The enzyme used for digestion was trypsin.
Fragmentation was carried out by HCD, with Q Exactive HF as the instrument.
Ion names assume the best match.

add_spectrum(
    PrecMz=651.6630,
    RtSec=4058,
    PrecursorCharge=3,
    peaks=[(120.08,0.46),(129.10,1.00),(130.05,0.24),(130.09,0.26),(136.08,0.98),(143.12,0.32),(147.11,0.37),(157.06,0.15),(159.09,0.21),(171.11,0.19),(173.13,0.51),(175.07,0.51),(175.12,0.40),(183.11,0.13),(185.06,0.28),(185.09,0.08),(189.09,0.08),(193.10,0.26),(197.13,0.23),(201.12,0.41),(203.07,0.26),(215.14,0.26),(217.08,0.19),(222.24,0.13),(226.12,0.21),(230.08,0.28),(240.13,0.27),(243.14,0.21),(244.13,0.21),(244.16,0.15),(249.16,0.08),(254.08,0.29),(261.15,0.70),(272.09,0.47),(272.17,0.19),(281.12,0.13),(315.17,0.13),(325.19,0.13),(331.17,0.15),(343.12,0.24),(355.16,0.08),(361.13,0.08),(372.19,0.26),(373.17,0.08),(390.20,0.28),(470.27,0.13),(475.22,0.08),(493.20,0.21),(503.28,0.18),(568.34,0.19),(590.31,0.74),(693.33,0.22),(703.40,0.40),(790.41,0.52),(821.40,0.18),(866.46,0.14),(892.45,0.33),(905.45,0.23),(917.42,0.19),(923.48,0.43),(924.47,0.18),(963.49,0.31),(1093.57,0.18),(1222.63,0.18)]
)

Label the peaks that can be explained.
129.10: y(1)-H2O; 130.09: y(1)-NH3; 136.08: immonium Y; 143.12: int GI-CO; 147.11: y(1); 171.11: int GI; 173.13: int LS-CO; 175.07: a(2); 183.11: int LS-H2O; 185.06: b(2)-H2O; 201.12: int LS; 203.07: b(2); 215.14: int LE-CO; 243.14: int LE; 244.13: y(2)-NH3; 261.15: y(2); 272.09: b(3)-H2O; 315.17: int KEG; 343.12: b(4)-H2O; 361.13: b(4); 372.19: y(3)-H2O; 373.17: y(3)-NH3; 390.20: y(3); 503.28: y(4); 590.31: y(5); 703.40: y(6); 866.46: y(7); 917.42: b(9); 923.48: y(8); 1222.63: y(11)

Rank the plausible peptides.
DSSALEKEGIGYLSLENK, very strong

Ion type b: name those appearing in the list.
b2, b4 and b9.

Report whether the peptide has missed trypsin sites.
Missed sites: 1, after K7.